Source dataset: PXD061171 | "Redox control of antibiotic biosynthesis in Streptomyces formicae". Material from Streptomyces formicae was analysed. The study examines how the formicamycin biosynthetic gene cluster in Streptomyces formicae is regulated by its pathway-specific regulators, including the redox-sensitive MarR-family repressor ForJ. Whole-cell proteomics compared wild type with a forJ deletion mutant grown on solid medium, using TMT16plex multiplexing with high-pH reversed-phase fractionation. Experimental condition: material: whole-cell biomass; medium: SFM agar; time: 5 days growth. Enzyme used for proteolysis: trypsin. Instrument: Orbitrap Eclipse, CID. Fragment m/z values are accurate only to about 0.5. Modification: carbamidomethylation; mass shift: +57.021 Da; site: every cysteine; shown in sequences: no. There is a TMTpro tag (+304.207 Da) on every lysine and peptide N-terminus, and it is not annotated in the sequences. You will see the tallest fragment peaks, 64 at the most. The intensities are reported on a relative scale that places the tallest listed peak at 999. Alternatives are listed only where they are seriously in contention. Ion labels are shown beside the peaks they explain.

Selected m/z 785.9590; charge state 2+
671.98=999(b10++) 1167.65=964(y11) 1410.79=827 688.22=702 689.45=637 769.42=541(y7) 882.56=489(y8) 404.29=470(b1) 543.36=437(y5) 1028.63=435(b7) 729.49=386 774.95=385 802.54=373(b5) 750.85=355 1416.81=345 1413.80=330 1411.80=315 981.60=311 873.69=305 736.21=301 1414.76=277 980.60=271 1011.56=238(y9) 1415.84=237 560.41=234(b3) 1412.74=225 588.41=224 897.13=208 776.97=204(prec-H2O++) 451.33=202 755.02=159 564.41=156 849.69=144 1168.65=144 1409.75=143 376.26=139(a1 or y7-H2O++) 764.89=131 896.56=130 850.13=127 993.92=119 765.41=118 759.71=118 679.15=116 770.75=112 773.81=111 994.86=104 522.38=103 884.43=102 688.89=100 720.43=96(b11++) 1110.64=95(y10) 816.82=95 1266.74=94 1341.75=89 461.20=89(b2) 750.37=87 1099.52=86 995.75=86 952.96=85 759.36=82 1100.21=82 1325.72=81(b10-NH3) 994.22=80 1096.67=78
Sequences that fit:
1) VGVELPEGTRPL: almost certain, 99%
Modified residues: only the fixed ones | Chemical formula: C64[13C]7H120N16[15N]2O21 | Calculated mass: 1569.9051 Da | Share of listed intensity explained: 37% | Bonds covered: 8 of 11 | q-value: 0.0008 | Protein: Phosphoenolpyruvate carboxylase (ppc, A0A291Q9V6) | Precursor neutral mass: 1569.903 Da | Cleavage: one end was not made by the enzyme